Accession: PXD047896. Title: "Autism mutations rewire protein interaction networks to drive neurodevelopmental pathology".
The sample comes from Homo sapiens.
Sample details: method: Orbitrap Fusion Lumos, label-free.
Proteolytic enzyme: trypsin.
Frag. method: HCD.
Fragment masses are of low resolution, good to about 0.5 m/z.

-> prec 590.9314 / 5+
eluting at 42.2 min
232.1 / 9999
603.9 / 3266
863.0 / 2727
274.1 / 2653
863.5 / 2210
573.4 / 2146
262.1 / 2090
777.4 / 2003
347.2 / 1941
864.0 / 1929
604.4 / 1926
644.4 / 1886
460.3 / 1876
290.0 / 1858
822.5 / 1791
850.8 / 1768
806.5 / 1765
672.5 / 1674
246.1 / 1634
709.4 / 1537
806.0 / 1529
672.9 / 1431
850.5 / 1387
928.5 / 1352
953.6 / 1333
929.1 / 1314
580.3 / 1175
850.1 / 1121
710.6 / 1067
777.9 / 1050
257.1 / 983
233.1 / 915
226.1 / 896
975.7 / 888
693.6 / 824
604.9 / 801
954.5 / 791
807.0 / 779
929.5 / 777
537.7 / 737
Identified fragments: nothing assigned
Rank 1: unassigned